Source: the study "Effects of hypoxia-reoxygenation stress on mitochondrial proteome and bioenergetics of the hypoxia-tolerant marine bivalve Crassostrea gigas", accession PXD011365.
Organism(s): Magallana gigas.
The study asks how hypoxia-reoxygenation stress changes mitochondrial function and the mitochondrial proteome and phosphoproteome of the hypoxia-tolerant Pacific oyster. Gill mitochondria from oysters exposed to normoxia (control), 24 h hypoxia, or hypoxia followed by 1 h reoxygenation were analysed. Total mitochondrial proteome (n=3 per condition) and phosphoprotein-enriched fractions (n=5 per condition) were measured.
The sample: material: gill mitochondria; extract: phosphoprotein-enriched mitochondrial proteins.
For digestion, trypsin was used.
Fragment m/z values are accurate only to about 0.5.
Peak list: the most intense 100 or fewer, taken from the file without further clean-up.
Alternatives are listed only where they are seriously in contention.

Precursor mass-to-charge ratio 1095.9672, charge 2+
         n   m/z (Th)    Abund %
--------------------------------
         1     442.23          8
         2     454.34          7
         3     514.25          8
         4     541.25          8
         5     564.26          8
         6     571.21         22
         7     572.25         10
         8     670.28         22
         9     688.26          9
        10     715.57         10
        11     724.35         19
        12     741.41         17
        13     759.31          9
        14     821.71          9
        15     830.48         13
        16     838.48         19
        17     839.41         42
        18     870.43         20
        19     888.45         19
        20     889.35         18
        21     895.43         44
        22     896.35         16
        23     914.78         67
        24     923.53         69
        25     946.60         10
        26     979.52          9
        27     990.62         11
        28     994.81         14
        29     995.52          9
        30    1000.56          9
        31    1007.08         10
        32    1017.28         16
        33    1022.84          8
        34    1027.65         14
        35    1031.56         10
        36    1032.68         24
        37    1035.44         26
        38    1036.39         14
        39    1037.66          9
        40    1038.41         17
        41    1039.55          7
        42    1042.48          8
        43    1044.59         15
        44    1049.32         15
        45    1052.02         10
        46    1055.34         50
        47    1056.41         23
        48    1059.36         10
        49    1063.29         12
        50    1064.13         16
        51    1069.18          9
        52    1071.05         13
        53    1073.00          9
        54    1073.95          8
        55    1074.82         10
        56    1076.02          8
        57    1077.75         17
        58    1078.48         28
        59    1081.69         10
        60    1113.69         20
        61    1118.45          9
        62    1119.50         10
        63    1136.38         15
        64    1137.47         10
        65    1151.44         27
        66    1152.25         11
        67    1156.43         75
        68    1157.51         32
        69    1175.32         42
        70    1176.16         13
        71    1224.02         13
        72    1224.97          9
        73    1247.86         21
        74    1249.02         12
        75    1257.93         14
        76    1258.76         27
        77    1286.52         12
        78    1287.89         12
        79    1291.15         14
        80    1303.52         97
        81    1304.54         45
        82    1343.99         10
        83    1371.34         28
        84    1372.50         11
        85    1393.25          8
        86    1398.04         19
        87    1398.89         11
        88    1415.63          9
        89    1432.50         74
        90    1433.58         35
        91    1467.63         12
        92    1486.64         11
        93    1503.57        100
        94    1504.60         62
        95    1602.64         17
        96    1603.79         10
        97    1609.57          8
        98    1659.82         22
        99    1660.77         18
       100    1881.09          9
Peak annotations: 564.26 = y_5, 724.35 = y_6, 838.48 = y_7, 895.43 = y_8, 1055.34 = y_9, 1156.43 = y_10, 1303.52 = y_11, 1432.50 = y_12, 1503.57 = y_13, 1602.64 = y_14, 1659.82 = y_15, 830.48 = y_15^2+, 923.53 = y_16^2+, 1031.56 = y_18^2+, 688.26 = b_6, 759.31 = b_7, 888.45 = b_8, 1035.44 = b_9, 1136.38 = b_10, 1467.63 = b_13, 1038.41 = y_9-NH3, 1286.52 = y_11-NH3, 514.25 = b_4-H2O, 571.21 = b_5-H2O, 670.28 = b_6-H2O, 1118.45 = b_10-H2O, 1609.57 = b_14-H2O, 572.25 = b_5-H2O M+1, 896.35 = y_8 M+1, 1036.39 = b_9 M+1, 1039.55 = y_9-NH3 M+1, 1056.41 = y_9 M+1, 1137.47 = b_10 M+1, 1157.51 = y_10 M+1, 1304.54 = y_11 M+1, 1433.58 = y_12 M+1, 1504.60 = y_13 M+1, 1603.79 = y_14 M+1, 1660.77 = y_15 M+1
Ranking: {"ESEWGVAEFTC(cam)GNC(cam)GNVFK": "confident, 99%"}
PTMs: carbamidomethylation on C11 and carbamidomethylation on C14 | Matched intensity: 55% | Bonds covered: 13 of 18 | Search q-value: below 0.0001 | Observed mass: 2189.920 Da | Order taken from the database: S2-E3, G15-K19